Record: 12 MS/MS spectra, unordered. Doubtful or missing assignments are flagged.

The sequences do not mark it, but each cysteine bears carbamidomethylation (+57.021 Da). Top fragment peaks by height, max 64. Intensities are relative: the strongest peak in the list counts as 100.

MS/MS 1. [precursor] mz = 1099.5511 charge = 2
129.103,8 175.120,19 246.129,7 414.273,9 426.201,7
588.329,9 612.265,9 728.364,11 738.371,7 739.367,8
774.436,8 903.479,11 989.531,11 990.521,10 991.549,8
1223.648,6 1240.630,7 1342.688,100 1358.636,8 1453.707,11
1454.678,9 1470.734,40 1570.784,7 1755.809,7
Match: AVDSAANVQPENVESVWNLR
Assignment confidence: 90%
Precursor error: +5.1 ppm | Explained intensity: 67% | Backbone bonds with an ion: 6 of 19
Identified fragments:
129.103,8[?] 175.120,19[y1] 246.129,7[?] 414.273,9[?] 426.201,7[b5-H2O]
588.329,9[y4] 612.265,9[b7-NH3] 728.364,11[b8] 738.371,7[?] 739.367,8[?]
774.436,8[y6] 903.479,11[y7] 989.531,11[?] 990.521,10[?] 991.549,8[?]
1223.648,6[?] 1240.630,7[?] 1342.688,100[y11] 1358.636,8[?] 1453.707,11[y12-NH3]
1454.678,9[?] 1470.734,40[y12] 1570.784,7[?] 1755.809,7[?]

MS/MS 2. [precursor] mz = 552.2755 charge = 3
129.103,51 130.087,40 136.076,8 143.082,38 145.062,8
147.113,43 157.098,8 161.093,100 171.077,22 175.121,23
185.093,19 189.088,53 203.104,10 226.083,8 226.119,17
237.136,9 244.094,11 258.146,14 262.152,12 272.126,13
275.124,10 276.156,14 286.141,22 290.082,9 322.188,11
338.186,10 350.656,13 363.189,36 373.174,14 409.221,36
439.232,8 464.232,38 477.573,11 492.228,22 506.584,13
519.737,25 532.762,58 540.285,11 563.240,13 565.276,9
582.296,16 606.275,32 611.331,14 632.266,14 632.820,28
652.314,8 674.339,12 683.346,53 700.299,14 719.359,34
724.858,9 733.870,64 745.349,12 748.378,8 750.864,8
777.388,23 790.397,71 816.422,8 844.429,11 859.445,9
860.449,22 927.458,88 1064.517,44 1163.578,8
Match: TSTTTVHHAINESEK
Assignment confidence: 99%
Precursor error: +5.3 ppm | Explained intensity: 73% | Backbone bonds with an ion: 14 of 14
Identified fragments:
129.103,51[y1-H2O] 130.087,40[y1-NH3] 136.076,8[?] 143.082,38[?] 145.062,8[?]
147.113,43[y1] 157.098,8[?] 161.093,100[a2] 171.077,22[b2-H2O] 175.121,23[?]
185.093,19[int TT-H2O] 189.088,53[b2] 203.104,10[int TT] 226.083,8[int NE-H2O] 226.119,17[?]
237.136,9[int VH] 244.094,11[int NE] 258.146,14[y2-H2O] 262.152,12[?] 272.126,13[b3-H2O]
275.124,10[int HH] 276.156,14[y2] 286.141,22[?] 290.082,9[?] 322.188,11[int HAI]
338.186,10[int TVH] 350.656,13[?] 363.189,36[y3] 373.174,14[b4-H2O] 409.221,36[?]
439.232,8[int TTVH] 464.232,38[y8²⁺] 477.573,11[?] 492.228,22[b5] 506.584,13[?]
519.737,25[?] 532.762,58[y9²⁺] 540.285,11[?] 563.240,13[?] 565.276,9[?]
582.296,16[b11²⁺] 606.275,32[y5] 611.331,14[?] 632.266,14[?] 632.820,28[y11²⁺]
652.314,8[?] 674.339,12[y12-H2O²⁺] 683.346,53[y12²⁺] 700.299,14[?] 719.359,34[y6]
724.858,9[y13-H2O²⁺] 733.870,64[y13²⁺] 745.349,12[?] 748.378,8[?] 750.864,8[?]
777.388,23[y14²⁺] 790.397,71[y7] 816.422,8[?] 844.429,11[?] 859.445,9[?]
860.449,22[?] 927.458,88[y8] 1064.517,44[y9] 1163.578,8[b11]

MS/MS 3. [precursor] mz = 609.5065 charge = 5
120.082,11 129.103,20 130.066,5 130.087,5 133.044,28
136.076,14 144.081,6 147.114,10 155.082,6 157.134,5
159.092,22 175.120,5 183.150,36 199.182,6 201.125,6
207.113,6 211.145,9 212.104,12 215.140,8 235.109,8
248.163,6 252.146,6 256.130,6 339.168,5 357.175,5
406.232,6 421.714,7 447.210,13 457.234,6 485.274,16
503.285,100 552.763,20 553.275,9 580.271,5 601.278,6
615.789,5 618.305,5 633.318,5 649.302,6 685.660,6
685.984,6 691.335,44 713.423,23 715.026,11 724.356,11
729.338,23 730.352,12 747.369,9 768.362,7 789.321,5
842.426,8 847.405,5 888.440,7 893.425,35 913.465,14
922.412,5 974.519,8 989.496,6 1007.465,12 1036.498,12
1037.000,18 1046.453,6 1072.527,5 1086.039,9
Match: KGCTPGQLALAWVHHQGDDVCPIPGTTK
Assignment confidence: 90%
Precursor error: +5.2 ppm | Explained intensity: 61% | Backbone bonds with an ion: 12 of 27
Identified fragments:
120.082,11[?] 129.103,20[y1-H2O] 130.066,5[?] 130.087,5[y1-NH3] 133.044,28[immonium C(cam)]
136.076,14[?] 144.081,6[?] 147.114,10[y1] 155.082,6[int PG] 157.134,5[?]
159.092,22[immonium W] 175.120,5[?] 183.150,36[int PI-CO] 199.182,6[?] 201.125,6[?]
207.113,6[?] 211.145,9[int PI] 212.104,12[?] 215.140,8[?] 235.109,8[?]
248.163,6[y2] 252.146,6[y5²⁺] 256.130,6[int TPG] 339.168,5[?] 357.175,5[?]
406.232,6[y4] 421.714,7[b8²⁺] 447.210,13[b4] 457.234,6[b9²⁺] 485.274,16[y5-H2O]
503.285,100[y5] 552.763,20[?] 553.275,9[?] 580.271,5[?] 601.278,6[b6]
615.789,5[?] 618.305,5[?] 633.318,5[?] 649.302,6[?] 685.660,6[?]
685.984,6[?] 691.335,44[b19³⁺] 713.423,23[y7] 715.026,11[?] 724.356,11[b20³⁺]
729.338,23[b7] 730.352,12[?] 747.369,9[?] 768.362,7[?] 789.321,5[?]
842.426,8[b8] 847.405,5[?] 888.440,7[?] 893.425,35[?] 913.465,14[b9]
922.412,5[?] 974.519,8[?] 989.496,6[?] 1007.465,12[?] 1036.498,12[b19²⁺]
1037.000,18[b19²⁺ iso1] 1046.453,6[?] 1072.527,5[?] 1086.039,9[b20²⁺]

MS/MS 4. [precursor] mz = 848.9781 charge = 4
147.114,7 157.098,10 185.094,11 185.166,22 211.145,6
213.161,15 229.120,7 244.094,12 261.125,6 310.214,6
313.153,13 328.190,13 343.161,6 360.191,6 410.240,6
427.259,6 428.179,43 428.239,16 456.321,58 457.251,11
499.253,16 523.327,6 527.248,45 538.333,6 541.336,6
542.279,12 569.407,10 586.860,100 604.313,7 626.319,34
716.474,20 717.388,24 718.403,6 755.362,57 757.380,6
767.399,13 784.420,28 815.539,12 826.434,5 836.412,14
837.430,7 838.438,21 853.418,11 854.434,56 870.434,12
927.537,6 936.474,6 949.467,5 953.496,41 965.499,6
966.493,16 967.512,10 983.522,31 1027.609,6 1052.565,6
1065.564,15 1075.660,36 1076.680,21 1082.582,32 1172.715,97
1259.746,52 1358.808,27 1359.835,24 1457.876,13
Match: IVNTLNEAQVPSQDVVEVVVSPPYVFLPLVK
Assignment confidence: 99%
Precursor error: +5.6 ppm | Explained intensity: 70% | Backbone bonds with an ion: 15 of 30 | Protein: Triosephosphate isomerase, cytosolic (CTIMC, P48491) | Location: 23-53
Identified fragments:
147.114,7[y1] 157.098,10[int PS-CO] 185.094,11[int PS] 185.166,22[a2] 211.145,6[int LP]
213.161,15[b2] 229.120,7[int VE] 244.094,12[int NE] 261.125,6[int PY] 310.214,6[int PLV]
313.153,13[int PSQ] 328.190,13[int VVE] 343.161,6[int QDV] 360.191,6[int PYV] 410.240,6[b4-H2O]
427.259,6[int VVEV] 428.179,43[int PSQD] 428.239,16[?] 456.321,58[y4] 457.251,11[?]
499.253,16[?] 523.327,6[b5-H2O] 527.248,45[int PSQDV] 538.333,6[y9²⁺] 541.336,6[b5]
542.279,12[?] 569.407,10[y5] 586.860,100[y10²⁺] 604.313,7[int PPYVF] 626.319,34[int PSQDVV]
716.474,20[y6] 717.388,24[?] 718.403,6[?] 755.362,57[?] 757.380,6[?]
767.399,13[b7-NH3] 784.420,28[b7] 815.539,12[y7] 826.434,5[?] 836.412,14[?]
837.430,7[?] 838.438,21[b8-NH3] 853.418,11[?] 854.434,56[?] 870.434,12[?]
927.537,6[?] 936.474,6[?] 949.467,5[?] 953.496,41[?] 965.499,6[b9-H2O]
966.493,16[b9-NH3] 967.512,10[?] 983.522,31[b9] 1027.609,6[?] 1052.565,6[?]
1065.564,15[b10-NH3] 1075.660,36[y9] 1076.680,21[?] 1082.582,32[b10] 1172.715,97[y10]
1259.746,52[y11] 1358.808,27[y12] 1359.835,24[?] 1457.876,13[y13]

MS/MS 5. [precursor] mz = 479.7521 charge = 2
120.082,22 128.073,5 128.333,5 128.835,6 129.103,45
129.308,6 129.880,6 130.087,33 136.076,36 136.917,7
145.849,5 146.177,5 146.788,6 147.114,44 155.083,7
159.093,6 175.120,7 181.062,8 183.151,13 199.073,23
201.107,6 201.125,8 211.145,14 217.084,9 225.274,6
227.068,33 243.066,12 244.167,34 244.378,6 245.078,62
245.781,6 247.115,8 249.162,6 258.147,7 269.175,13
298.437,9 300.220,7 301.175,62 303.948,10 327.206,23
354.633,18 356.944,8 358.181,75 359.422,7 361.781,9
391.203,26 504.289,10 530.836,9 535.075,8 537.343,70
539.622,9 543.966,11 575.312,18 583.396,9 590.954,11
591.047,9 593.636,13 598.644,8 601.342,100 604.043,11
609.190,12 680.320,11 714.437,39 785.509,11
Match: EDIPIM(+15.99)PK
Assignment confidence: 99%
Precursor error: +5.8 ppm | Explained intensity: 56% | Backbone bonds with an ion: 6 of 7
Identified fragments:
120.082,22[?] 128.073,5[?] 128.333,5[?] 128.835,6[?] 129.103,45[y1-H2O]
129.308,6[?] 129.880,6[?] 130.087,33[y1-NH3] 136.076,36[?] 136.917,7[?]
145.849,5[?] 146.177,5[?] 146.788,6[?] 147.114,44[y1] 155.083,7[?]
159.093,6[?] 175.120,7[?] 181.062,8[?] 183.151,13[?] 199.073,23[?]
201.107,6[?] 201.125,8[?] 211.145,14[?] 217.084,9[a2] 225.274,6[?]
227.068,33[b2-H2O] 243.066,12[?] 244.167,34[y2] 244.378,6[?] 245.078,62[b2]
245.781,6[?] 247.115,8[?] 249.162,6[?] 258.147,7[?] 269.175,13[y5-CH4SO²⁺]
298.437,9[?] 300.220,7[?] 301.175,62[y5²⁺] 303.948,10[?] 327.206,23[y3-CH4SO]
354.633,18[?] 356.944,8[?] 358.181,75[int PIM(+15.99)] 359.422,7[?] 361.781,9[?]
391.203,26[y3] 504.289,10[y4] 530.836,9[?] 535.075,8[?] 537.343,70[y5-CH4SO]
539.622,9[?] 543.966,11[?] 575.312,18[?] 583.396,9[?] 590.954,11[?]
591.047,9[?] 593.636,13[?] 598.644,8[?] 601.342,100[y5] 604.043,11[?]
609.190,12[?] 680.320,11[?] 714.437,39[?] 785.509,11[?]

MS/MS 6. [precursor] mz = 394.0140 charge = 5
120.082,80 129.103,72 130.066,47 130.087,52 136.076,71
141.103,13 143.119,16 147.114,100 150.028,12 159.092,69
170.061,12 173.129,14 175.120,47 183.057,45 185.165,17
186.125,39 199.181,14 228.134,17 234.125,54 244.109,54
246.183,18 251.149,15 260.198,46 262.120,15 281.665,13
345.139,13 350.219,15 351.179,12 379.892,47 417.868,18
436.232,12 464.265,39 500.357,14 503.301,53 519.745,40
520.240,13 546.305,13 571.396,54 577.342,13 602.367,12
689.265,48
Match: INVHLVPHSHDDVGWLK
Assignment confidence: 45%
Competing matches: LNVHLVPHSHDDVGWLK (prob. 45%)
These differ only by I and L, which have the same mass.
Identified fragments (top candidate):
120.082,80[?] 129.103,72[y1-H2O] 130.066,47[?] 130.087,52[y1-NH3] 136.076,71[?]
141.103,13[?] 143.119,16[?] 147.114,100[y1] 150.028,12[?] 159.092,69[immonium W]
170.061,12[?] 173.129,14[?] 175.120,47[?] 183.057,45[?] 185.165,17[?]
186.125,39[?] 199.181,14[?] 228.134,17[b2] 234.125,54[?] 244.109,54[?]
246.183,18[?] 251.149,15[?] 260.198,46[y2] 262.120,15[?] 281.665,13[?]
345.139,13[?] 350.219,15[int VHL] 351.179,12[int NVH] 379.892,47[?] 417.868,18[?]
436.232,12[?] 464.265,39[b4] 500.357,14[?] 503.301,53[y4] 519.745,40[?]
520.240,13[y9-NH3²⁺] 546.305,13[?] 571.396,54[?] 577.342,13[b5] 602.367,12[y5]
689.265,48[int PHSHDD]

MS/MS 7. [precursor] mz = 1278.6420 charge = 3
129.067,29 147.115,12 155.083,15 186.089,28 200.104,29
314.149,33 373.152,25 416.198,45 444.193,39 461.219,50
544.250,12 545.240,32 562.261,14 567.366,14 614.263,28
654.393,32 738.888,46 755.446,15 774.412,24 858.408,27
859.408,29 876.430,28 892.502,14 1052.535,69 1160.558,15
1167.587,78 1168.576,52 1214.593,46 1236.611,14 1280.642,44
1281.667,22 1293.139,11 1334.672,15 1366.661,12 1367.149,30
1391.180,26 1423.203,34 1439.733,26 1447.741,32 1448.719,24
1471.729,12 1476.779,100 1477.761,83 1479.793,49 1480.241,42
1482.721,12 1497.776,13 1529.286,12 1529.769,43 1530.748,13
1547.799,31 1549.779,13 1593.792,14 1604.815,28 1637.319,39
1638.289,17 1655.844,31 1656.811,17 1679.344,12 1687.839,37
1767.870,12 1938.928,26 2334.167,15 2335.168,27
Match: GAANFTSQVIIM(+15.99)NHPGQIGNGYAPVLDCHTSHIAVK
Assignment confidence: 99%
Precursor error: +6.9 ppm | Explained intensity: 58% | Backbone bonds with an ion: 22 of 35
Identified fragments:
129.067,29[b2] 147.115,12[y1] 155.083,15[int PG] 186.089,28[int AN] 200.104,29[b3]
314.149,33[b4] 373.152,25[?] 416.198,45[?] 444.193,39[b5-NH3] 461.219,50[b5]
544.250,12[b6-H2O] 545.240,32[b6-NH3] 562.261,14[b6] 567.366,14[y5] 614.263,28[?]
654.393,32[y6] 738.888,46[y13²⁺] 755.446,15[y7] 774.412,24[y14²⁺] 858.408,27[b9-H2O]
859.408,29[b9-NH3] 876.430,28[b9] 892.502,14[y8] 1052.535,69[y9] 1160.558,15[?]
1167.587,78[y22²⁺] 1168.576,52[?] 1214.593,46[?] 1236.611,14[?] 1280.642,44[y11]
1281.667,22[?] 1293.139,11[y24²⁺] 1334.672,15[?] 1366.661,12[y25²⁺] 1367.149,30[?]
1391.180,26[?] 1423.203,34[y26²⁺] 1439.733,26[?] 1447.741,32[?] 1448.719,24[?]
1471.729,12[b28²⁺] 1476.779,100[y13] 1477.761,83[?] 1479.793,49[?] 1480.241,42[?]
1482.721,12[b14-H2O] 1497.776,13[?] 1529.286,12[y28²⁺] 1529.769,43[y14-H2O] 1530.748,13[y14-NH3]
1547.799,31[y14] 1549.779,13[?] 1593.792,14[?] 1604.815,28[?] 1637.319,39[?]
1638.289,17[?] 1655.844,31[?] 1656.811,17[?] 1679.344,12[?] 1687.839,37[?]
1767.870,12[y16] 1938.928,26[y18] 2334.167,15[y22] 2335.168,27[y22 iso1]

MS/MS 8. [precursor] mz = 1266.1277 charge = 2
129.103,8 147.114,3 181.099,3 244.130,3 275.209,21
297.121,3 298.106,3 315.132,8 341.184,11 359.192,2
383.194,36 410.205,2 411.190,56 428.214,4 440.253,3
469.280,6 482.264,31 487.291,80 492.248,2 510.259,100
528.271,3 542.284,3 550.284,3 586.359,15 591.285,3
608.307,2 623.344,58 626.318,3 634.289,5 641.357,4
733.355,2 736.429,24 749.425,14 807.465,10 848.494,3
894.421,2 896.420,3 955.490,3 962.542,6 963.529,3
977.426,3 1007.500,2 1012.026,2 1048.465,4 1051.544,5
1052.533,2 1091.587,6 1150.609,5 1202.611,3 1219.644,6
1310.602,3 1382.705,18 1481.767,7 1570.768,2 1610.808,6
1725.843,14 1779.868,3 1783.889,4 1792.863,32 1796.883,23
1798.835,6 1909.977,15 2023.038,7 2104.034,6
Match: QADLPTIPSTLEEELETNPFMR
Assignment confidence: 90%
Precursor error: +5.8 ppm | Explained intensity: 17% | Backbone bonds with an ion: 7 of 21
Identified fragments:
129.103,8[?] 147.114,3[?] 181.099,3[?] 244.130,3[?] 275.209,21[?]
297.121,3[b3-H2O] 298.106,3[b3-NH3] 315.132,8[b3] 341.184,11[?] 359.192,2[?]
383.194,36[?] 410.205,2[b4-H2O] 411.190,56[b4-NH3] 428.214,4[b4] 440.253,3[?]
469.280,6[?] 482.264,31[?] 487.291,80[?] 492.248,2[?] 510.259,100[?]
528.271,3[?] 542.284,3[?] 550.284,3[y4] 586.359,15[?] 591.285,3[?]
608.307,2[b6-H2O] 623.344,58[?] 626.318,3[b6] 634.289,5[?] 641.357,4[?]
733.355,2[?] 736.429,24[?] 749.425,14[?] 807.465,10[?] 848.494,3[?]
894.421,2[y7] 896.420,3[?] 955.490,3[?] 962.542,6[?] 963.529,3[?]
977.426,3[?] 1007.500,2[y8] 1012.026,2[?] 1048.465,4[?] 1051.544,5[?]
1052.533,2[y18²⁺] 1091.587,6[?] 1150.609,5[?] 1202.611,3[?] 1219.644,6[?]
1310.602,3[?] 1382.705,18[?] 1481.767,7[?] 1570.768,2[?] 1610.808,6[?]
1725.843,14[?] 1779.868,3[?] 1783.889,4[?] 1792.863,32[y15] 1796.883,23[?]
1798.835,6[?] 1909.977,15[?] 2023.038,7[?] 2104.034,6[y18]

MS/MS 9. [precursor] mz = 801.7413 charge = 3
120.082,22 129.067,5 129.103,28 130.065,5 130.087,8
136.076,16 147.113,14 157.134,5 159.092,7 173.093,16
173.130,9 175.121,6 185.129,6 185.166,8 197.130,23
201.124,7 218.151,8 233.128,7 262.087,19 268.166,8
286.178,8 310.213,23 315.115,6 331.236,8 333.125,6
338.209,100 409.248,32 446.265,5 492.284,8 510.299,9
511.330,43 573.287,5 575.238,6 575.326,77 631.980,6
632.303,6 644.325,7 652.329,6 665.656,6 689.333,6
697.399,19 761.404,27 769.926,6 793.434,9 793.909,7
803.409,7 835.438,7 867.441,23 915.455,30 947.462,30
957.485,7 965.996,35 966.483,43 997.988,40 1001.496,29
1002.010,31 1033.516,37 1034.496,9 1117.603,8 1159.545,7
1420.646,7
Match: (-17.03)-QIIATCMNDQKDKLWPM(+15.99)LAK
Assignment confidence: 99%
Precursor error: +9.3 ppm | Explained intensity: 66% | Backbone bonds with an ion: 10 of 19 | Protein: Elongation factor 2 (LOS1, Q9ASR1) | Location: 281-300
Identified fragments:
120.082,22[?] 129.067,5[?] 129.103,28[y1-H2O] 130.065,5[?] 130.087,8[y1-NH3]
136.076,16[?] 147.113,14[y1] 157.134,5[int IA-CO] 159.092,7[immonium W] 173.093,16[int AT]
173.130,9[?] 175.121,6[?] 185.129,6[int IA] 185.166,8[?] 197.130,23[a2]
201.124,7[y2-NH3] 218.151,8[y2] 233.128,7[?] 262.087,19[int TC] 268.166,8[int IAT-H2O]
286.178,8[int IAT] 310.213,23[a3] 315.115,6[int ATC-H2O] 331.236,8[y3] 333.125,6[int ATC]
338.209,100[b3] 409.248,32[b4] 446.265,5[?] 492.284,8[b5-H2O] 510.299,9[b5]
511.330,43[y5-CH4SO] 573.287,5[?] 575.238,6[?] 575.326,77[y5] 631.980,6[?]
632.303,6[?] 644.325,7[?] 652.329,6[?] 665.656,6[?] 689.333,6[y17³⁺]
697.399,19[?] 761.404,27[y6] 769.926,6[?] 793.434,9[?] 793.909,7[?]
803.409,7[?] 835.438,7[?] 867.441,23[y14²⁺] 915.455,30[y15-CH4SO²⁺] 947.462,30[y15²⁺]
957.485,7[?] 965.996,35[?] 966.483,43[?] 997.988,40[y16²⁺] 1001.496,29[?]
1002.010,31[?] 1033.516,37[y17²⁺] 1034.496,9[?] 1117.603,8[y9] 1159.545,7[?]
1420.646,7[?]

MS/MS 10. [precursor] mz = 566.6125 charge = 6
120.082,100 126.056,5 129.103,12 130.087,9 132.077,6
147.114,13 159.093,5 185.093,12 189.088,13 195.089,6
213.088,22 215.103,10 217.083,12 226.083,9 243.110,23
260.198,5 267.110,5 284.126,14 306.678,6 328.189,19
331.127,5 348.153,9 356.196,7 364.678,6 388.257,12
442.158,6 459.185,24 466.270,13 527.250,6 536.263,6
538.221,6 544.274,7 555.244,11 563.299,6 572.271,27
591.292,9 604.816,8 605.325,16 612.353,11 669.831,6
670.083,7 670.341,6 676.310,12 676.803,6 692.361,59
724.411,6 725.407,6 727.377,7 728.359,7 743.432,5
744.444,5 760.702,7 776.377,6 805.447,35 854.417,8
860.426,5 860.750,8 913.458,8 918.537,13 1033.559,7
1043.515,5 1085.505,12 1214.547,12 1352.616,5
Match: SENQLFPDAIGHHIQGVTVHEGDWDSHGAIK
Assignment confidence: 99%
Precursor error: +5.5 ppm | Explained intensity: 60% | Backbone bonds with an ion: 18 of 30
Identified fragments:
120.082,100[immonium F] 126.056,5[?] 129.103,12[y1-H2O] 130.087,9[y1-NH3] 132.077,6[?]
147.114,13[y1] 159.093,5[immonium W] 185.093,12[int PD-CO] 189.088,13[a2] 195.089,6[int GH]
213.088,22[int PD] 215.103,10[?] 217.083,12[b2] 226.083,9[?] 243.110,23[int NQ]
260.198,5[y2] 267.110,5[int HE] 284.126,14[int PDA] 306.678,6[y6²⁺] 328.189,19[?]
331.127,5[b3] 348.153,9[?] 356.196,7[int NQL] 364.678,6[?] 388.257,12[y4]
442.158,6[b4-NH3] 459.185,24[b4] 466.270,13[?] 527.250,6[?] 536.263,6[?]
538.221,6[?] 544.274,7[a5] 555.244,11[b5-NH3] 563.299,6[?] 572.271,27[b5]
591.292,9[int PDAIGH] 604.816,8[?] 605.325,16[?] 612.353,11[y6] 669.831,6[?]
670.083,7[?] 670.341,6[?] 676.310,12[y12²⁺] 676.803,6[?] 692.361,59[?]
724.411,6[?] 725.407,6[?] 727.377,7[y7] 728.359,7[?] 743.432,5[?]
744.444,5[?] 760.702,7[y21³⁺] 776.377,6[y14²⁺] 805.447,35[?] 854.417,8[y16²⁺]
860.426,5[y24³⁺] 860.750,8[?] 913.458,8[y8] 918.537,13[?] 1033.559,7[?]
1043.515,5[y19²⁺] 1085.505,12[y10] 1214.547,12[y11] 1352.616,5[?]

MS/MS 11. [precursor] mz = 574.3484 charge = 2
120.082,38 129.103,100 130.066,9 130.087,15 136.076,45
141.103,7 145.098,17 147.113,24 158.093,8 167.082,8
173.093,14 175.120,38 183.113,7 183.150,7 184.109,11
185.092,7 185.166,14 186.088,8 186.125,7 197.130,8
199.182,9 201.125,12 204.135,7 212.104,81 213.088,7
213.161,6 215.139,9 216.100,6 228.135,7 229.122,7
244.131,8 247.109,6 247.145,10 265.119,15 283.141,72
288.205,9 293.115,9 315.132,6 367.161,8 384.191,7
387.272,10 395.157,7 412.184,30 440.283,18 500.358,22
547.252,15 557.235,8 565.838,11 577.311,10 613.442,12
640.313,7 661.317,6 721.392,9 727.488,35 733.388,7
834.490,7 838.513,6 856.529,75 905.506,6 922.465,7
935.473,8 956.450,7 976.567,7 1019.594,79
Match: KYENLIVLR
Assignment confidence: 99%
Precursor error: +5.4 ppm | Explained intensity: 32% | Backbone bonds with an ion: 8 of 8
Identified fragments:
120.082,38[?] 129.103,100[?] 130.066,9[?] 130.087,15[?] 136.076,45[immonium Y]
141.103,7[?] 145.098,17[?] 147.113,24[?] 158.093,8[y1-NH3] 167.082,8[?]
173.093,14[?] 175.120,38[y1] 183.113,7[?] 183.150,7[?] 184.109,11[?]
185.092,7[?] 185.166,14[?] 186.088,8[?] 186.125,7[?] 197.130,8[?]
199.182,9[?] 201.125,12[?] 204.135,7[?] 212.104,81[?] 213.088,7[?]
213.161,6[?] 215.139,9[?] 216.100,6[?] 228.135,7[?] 229.122,7[?]
244.131,8[?] 247.109,6[?] 247.145,10[?] 265.119,15[?] 283.141,72[?]
288.205,9[y2] 293.115,9[?] 315.132,6[?] 367.161,8[?] 384.191,7[?]
387.272,10[y3] 395.157,7[?] 412.184,30[?] 440.283,18[?] 500.358,22[y4]
547.252,15[?] 557.235,8[?] 565.838,11[precursor-NH3²⁺] 577.311,10[?] 613.442,12[y5]
640.313,7[?] 661.317,6[?] 721.392,9[?] 727.488,35[y6] 733.388,7[?]
834.490,7[?] 838.513,6[y7-H2O] 856.529,75[y7] 905.506,6[?] 922.465,7[?]
935.473,8[?] 956.450,7[?] 976.567,7[?] 1019.594,79[y8]

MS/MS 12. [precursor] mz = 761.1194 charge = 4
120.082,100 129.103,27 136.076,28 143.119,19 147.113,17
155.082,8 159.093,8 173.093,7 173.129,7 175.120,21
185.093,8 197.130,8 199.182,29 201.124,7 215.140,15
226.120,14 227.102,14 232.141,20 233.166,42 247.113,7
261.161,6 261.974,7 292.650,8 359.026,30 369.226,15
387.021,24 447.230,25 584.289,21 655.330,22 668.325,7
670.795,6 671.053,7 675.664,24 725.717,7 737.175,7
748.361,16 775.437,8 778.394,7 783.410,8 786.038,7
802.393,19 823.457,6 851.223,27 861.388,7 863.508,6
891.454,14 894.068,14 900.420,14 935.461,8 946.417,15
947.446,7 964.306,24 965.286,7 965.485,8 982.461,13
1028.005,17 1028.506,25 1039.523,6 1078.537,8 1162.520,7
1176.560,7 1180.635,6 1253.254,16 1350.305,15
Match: ELAEKDPQAFICHFYNIYFAHSAGGR
Assignment confidence: 90%
Precursor error: +6.4 ppm | Explained intensity: 35% | Backbone bonds with an ion: 9 of 25
Identified fragments:
120.082,100[immonium F] 129.103,27[?] 136.076,28[immonium Y] 143.119,19[?] 147.113,17[?]
155.082,8[?] 159.093,8[?] 173.093,7[?] 173.129,7[?] 175.120,21[y1]
185.093,8[?] 197.130,8[?] 199.182,29[?] 201.124,7[?] 215.140,15[a2]
226.120,14[?] 227.102,14[?] 232.141,20[y2] 233.166,42[?] 247.113,7[?]
261.161,6[?] 261.974,7[?] 292.650,8[y6²⁺] 359.026,30[?] 369.226,15[?]
387.021,24[?] 447.230,25[y5] 584.289,21[y6] 655.330,22[y7] 668.325,7[b6-H2O]
670.795,6[?] 671.053,7[?] 675.664,24[?] 725.717,7[?] 737.175,7[?]
748.361,16[?] 775.437,8[?] 778.394,7[?] 783.410,8[?] 786.038,7[y20³⁺]
802.393,19[y8] 823.457,6[?] 851.223,27[?] 861.388,7[?] 863.508,6[?]
891.454,14[?] 894.068,14[?] 900.420,14[y15²⁺] 935.461,8[?] 946.417,15[?]
947.446,7[y9-H2O] 964.306,24[?] 965.286,7[?] 965.485,8[?] 982.461,13[b16²⁺]
1028.005,17[?] 1028.506,25[?] 1039.523,6[?] 1078.537,8[y10] 1162.520,7[?]
1176.560,7[?] 1180.635,6[?] 1253.254,16[?] 1350.305,15[?]

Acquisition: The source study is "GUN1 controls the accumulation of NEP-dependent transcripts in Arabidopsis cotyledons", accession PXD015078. The sample material stems from Arabidopsis thaliana. For digestion, trypsin was used. MS instrument: Q Exactive.